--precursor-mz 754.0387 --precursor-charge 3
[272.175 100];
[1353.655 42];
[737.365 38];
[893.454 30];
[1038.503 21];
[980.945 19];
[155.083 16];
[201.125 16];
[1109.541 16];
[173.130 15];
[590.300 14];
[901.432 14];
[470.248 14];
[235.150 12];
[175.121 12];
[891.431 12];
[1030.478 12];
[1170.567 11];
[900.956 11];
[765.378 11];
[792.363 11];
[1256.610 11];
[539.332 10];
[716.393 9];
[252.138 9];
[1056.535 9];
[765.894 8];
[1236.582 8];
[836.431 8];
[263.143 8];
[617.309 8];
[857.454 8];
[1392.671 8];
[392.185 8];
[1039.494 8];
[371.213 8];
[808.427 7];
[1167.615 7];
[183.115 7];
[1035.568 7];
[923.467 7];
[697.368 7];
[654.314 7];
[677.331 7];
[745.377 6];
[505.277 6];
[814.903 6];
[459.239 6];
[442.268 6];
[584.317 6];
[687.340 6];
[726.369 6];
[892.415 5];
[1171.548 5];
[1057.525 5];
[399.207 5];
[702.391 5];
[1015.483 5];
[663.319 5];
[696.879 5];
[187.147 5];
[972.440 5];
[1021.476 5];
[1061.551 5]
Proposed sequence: VTVC[+57.0215]GDVHGQFHDLMELFR
Chance of being right: 90%
Other candidates: none found
Modifications: carbamidomethylation on C4
Elemental formula: C99H150N28O29S2
Monoisotopic mass: 2259.0565 Da
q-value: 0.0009
Neutral mass: 2259.094 Da
Specificity: one end was not made by the enzyme
Peak labels:
173.13,a(2)
175.12,y(1)
183.12,b(2)-H2O
201.13,b(2)
765.38,y(12)²⁺
808.43,y(6)
814.90,y(13)²⁺
892.42,y(15)-NH3²⁺
923.47,y(7)
972.44,y(16)-NH3²⁺
980.95,y(16)²⁺
1021.48,y(17)-H2O²⁺
1030.48,y(17)²⁺
1392.67,y(11)

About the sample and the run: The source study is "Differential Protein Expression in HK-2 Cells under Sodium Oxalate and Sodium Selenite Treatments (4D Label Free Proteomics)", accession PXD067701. Source species: Homo sapiens. The digestion used trypsin. Acquisition details: instrument Q Exactive, fragmentation HCD.